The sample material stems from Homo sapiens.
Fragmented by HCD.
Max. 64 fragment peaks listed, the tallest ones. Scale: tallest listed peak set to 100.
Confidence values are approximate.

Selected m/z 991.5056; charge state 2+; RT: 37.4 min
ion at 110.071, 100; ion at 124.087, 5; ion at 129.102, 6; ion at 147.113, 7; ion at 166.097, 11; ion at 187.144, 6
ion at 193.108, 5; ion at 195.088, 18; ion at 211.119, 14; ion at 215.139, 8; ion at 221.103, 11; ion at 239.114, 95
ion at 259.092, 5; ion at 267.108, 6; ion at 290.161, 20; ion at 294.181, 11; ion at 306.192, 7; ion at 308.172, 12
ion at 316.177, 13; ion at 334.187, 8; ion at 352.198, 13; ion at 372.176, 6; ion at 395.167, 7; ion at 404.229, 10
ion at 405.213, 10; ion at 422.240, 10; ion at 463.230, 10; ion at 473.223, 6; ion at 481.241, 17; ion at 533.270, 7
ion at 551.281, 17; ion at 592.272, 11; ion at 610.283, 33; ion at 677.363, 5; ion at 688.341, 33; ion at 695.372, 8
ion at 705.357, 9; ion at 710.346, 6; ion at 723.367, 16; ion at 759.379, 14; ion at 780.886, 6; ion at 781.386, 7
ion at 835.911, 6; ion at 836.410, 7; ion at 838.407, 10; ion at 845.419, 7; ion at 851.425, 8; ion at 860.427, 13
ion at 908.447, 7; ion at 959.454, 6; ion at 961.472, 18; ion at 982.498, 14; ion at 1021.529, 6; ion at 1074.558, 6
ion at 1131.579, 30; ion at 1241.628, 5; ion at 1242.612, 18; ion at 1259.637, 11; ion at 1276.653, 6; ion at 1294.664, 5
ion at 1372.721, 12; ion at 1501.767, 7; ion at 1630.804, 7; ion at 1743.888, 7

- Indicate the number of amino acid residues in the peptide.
  17 residues in total.

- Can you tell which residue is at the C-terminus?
  It is lysine (K).

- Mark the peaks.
  147.113 y1 +K, 294.181 y2 +F, 422.240 y3 +Q, 551.281 y4 +E, 688.341 y5 +H, 759.379 y6 +A, 860.427 y7 +T, 961.472 y8 +T, 1074.558 y9 +L, 1131.579 y10 +G, 1259.637 y11 +Q, 1372.721 y12 +I, 1501.767 y13 +E, 1630.804 y14 +E, 1743.888 y15 +I, 239.114 b2 +HT, 352.198 b3 +I, 481.241 b4 +E, 610.283 b5 +E, 723.367 b6 +I, 851.425 b7 +Q, 908.447 b8 +G, 1021.529 b9 +L, 1294.664 b12 +TTA, 780.886 b14^2+ +HE, 129.102 y1-H2O, 404.229 y3-H2O, 405.213 y3-NH3, 533.270 y4-H2O, 1241.628 y11-H2O, 1242.612 y11-NH3, 221.103 b2-H2O, 334.187 b3-H2O, 463.230 b4-H2O, 592.272 b5-H2O, 705.357 b6-H2O, 1276.653 b12-H2O, 835.911 b15-H2O^2+, 211.119 a2, 695.372 a6, 982.498 precursor-H2O^2+, 187.144 int. TI-CO, 215.139 int. TI, 259.092 int. EE, 267.108 int. HE, 372.176 int. IEE, 395.167 int. HEQ, 473.223 int. TIEE, 110.071 Imm-H, 781.386 b14^2+ 13C, 836.410 b15-H2O^2+ 13C

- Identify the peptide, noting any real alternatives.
  HTIEEIQGLTTAHEQFK
Chance of being right: 0.99
Alternative assignments: n/a

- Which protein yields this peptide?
  Alpha-actinin-1 (ACTN1, P12814), residues 539 to 555.

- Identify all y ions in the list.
  y1, y2, y3, y4, y5, y6, y7, y8, y9, y10, y11, y12, y13, y14 and y15.

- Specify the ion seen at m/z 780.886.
  m/z 780.886 is labelled b14^2+, which refers to the first 14 residues (HTIEEIQGLTTAHE), charge 2+.

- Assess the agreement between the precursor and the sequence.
  Taking 991.5025 as the calculated m/z, the error equals +3.1 ppm.